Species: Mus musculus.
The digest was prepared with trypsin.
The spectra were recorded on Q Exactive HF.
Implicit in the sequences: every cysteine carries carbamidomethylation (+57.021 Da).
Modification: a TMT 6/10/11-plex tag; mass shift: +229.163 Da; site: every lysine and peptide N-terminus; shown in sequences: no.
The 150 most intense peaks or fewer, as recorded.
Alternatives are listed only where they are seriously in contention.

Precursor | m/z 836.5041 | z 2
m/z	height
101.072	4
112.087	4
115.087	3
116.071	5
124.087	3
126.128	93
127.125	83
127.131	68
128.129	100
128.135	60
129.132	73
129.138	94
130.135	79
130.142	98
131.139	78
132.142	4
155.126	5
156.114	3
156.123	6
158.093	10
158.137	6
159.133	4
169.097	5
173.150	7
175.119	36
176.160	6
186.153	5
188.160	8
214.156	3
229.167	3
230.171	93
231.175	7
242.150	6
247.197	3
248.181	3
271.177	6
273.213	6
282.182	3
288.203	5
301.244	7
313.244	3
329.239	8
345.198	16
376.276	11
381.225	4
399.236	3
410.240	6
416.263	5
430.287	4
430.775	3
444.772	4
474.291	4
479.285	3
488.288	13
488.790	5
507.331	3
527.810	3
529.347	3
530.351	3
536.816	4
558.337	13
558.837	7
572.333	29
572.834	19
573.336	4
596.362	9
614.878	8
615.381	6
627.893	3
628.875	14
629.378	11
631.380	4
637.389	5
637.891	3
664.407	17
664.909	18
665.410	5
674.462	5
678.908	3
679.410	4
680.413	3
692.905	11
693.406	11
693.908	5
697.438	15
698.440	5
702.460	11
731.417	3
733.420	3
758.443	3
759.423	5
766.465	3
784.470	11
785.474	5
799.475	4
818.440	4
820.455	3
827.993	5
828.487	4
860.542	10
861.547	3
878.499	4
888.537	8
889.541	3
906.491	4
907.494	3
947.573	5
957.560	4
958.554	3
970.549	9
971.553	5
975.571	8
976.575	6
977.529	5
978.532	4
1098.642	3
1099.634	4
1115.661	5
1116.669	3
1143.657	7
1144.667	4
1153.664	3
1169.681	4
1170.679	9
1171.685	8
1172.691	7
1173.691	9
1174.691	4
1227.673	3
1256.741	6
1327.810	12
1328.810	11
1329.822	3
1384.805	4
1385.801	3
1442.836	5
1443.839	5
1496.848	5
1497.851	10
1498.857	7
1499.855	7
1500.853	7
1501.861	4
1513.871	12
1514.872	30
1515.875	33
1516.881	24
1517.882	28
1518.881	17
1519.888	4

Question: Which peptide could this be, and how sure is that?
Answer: DKWSPALQIR - high, 99%

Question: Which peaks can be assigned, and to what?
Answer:
- y1, 175.119
- y2, 288.203
- y3, 416.263
- y4, 529.347
- y6, 697.438
- y7, 784.470
- y8, 970.549
- y9, 1327.810
- y9^2, 664.407
- b1, 345.198
- b2, 702.460
- b3, 888.537
- b4, 975.571
- b5^2, 536.816
- b6, 1143.657
- b6^2, 572.333
- b7, 1256.741
- b7^2, 628.875
- b8, 1384.805
- b8^2, 692.905
- y1-NH3, 158.093
- y2-NH3, 271.177
- y3-NH3, 399.236
- y7-H2O, 766.465
- b4-H2O, 957.560
- b5-H2O^2, 527.810
- a2, 674.462
- a3, 860.542
- a4, 947.573
- a6, 1115.661
- precursor-NH3^2, 827.993
- int PAL, 282.182
- int PALQ, 410.240
- int KWS, 631.380
- Q immonium, 101.072
- R-NH3 immonium, 112.087
- tag ion, 230.171
- reporter, 126.128
- reporter, 127.125
- reporter, 127.131
- reporter, 128.129
- reporter, 128.135
- reporter, 129.132
- reporter, 129.138
- reporter, 130.135
- reporter, 130.142
- reporter, 131.139
- reporter+i, 132.142
- tag ion+i, 231.175
- b6^2+i, 572.834
- b6^2+2i, 573.336
- b7^2+i, 629.378
- y9^2+i, 664.909
- y9^2+2i, 665.410
- b8^2+i, 693.406
- b8^2+2i, 693.908
- y6+i, 698.440
- y7+i, 785.474
- a3+i, 861.547
- b3+i, 889.541
- y8+i, 971.553
- b4+i, 976.575
- a6+i, 1116.669
- b6+i, 1144.667
- y9+i, 1328.810
- y9+2i, 1329.822
- b8+i, 1385.801

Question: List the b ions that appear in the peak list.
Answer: b1, b2, b3, b4, b5, b6, b7 and b8.

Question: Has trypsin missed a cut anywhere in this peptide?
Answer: The peptide has 1, after K2.

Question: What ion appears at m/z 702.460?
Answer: The peak at m/z 702.460 comes from b2, that is, the first 2 residues (DK), charge 1+.